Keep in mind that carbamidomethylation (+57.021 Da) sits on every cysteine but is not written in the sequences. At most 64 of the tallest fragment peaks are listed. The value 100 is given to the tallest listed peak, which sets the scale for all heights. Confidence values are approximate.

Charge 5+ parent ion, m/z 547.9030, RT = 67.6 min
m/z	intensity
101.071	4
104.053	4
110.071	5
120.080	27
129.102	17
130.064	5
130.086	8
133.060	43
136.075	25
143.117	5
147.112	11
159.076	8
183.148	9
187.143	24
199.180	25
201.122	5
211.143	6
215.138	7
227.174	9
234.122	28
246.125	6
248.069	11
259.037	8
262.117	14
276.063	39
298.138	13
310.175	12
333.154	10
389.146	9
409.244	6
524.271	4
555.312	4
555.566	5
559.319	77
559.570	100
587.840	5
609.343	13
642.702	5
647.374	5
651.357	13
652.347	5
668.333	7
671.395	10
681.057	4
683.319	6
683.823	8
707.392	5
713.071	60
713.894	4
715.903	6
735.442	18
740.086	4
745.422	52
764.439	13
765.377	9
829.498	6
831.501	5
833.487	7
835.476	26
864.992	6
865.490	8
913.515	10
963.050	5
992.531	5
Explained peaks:
y(1)	147.112
y(2)	310.175
y(3)	409.244
y(4)	524.271
y(11)^2	671.395
y(12)^2	735.442
y(18)^3	713.071
y(19)^3	745.422
b(2)	276.063
b(3)	389.146
y(1)-H2O	129.102
y(1)-NH3	130.086
a(2)	248.069
int. PTRPTD	668.333
imm. Q	101.071
imm. Y	136.075
Top hit: DCILPPTRPTDKPLRLPLQDVYK (confidence 90%)
Modified residues: only the fixed ones | Chemical formula: C123H203N33O35S | Explained intensity: 32% | Order not shown by the fragments: D1-C2, P6-D11, P13-Q19

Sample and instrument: The sample under study is from Homo sapiens. Conditions of this sample: extract: whole proteome; method: triplex SILAC (light/medium/heavy), basic reversed-phase fractionation, Q Exactive; silac mix: light lenalidomide 1 uM, medium lenalidomide 10 uM, heavy DMSO; fraction: 19. Ion dissociation was performed by HCD.